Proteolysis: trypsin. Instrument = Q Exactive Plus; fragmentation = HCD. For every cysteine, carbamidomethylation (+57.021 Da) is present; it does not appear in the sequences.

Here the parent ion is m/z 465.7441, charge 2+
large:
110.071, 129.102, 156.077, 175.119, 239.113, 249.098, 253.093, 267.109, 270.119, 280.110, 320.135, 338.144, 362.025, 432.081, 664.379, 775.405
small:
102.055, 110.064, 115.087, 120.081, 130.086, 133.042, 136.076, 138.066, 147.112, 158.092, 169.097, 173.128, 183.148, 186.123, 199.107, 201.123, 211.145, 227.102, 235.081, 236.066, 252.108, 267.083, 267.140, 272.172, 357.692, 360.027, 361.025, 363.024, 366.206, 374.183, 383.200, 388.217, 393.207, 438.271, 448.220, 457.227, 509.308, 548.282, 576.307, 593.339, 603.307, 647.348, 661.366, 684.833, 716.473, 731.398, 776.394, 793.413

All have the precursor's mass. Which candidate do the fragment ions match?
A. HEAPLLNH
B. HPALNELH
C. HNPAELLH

Result: A, HEAPLLNH. b and y ions matched to peaks: 11 for A, 3 for B and 4 for C.

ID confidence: near certain, 99%
Peak identities:
102.06 imm. E
110.07 imm. H
138.07 y1-18
156.08 y1
169.10 internal-AP
183.15 internal-PL-28
211.15 internal-PL
239.11 a2
249.10 b2-18
252.11 y2-18
253.09 y2-17
267.11 b2
270.12 y2
320.14 b3-18
338.14 b3
383.20 y3
438.27 internal-PLLN
457.23 precursor-17^2+
548.28 b5
576.31 y5-17
593.34 y5
647.35 y6-17
661.37 b6
664.38 y6
775.41 b7
776.39 y7-17
793.41 y7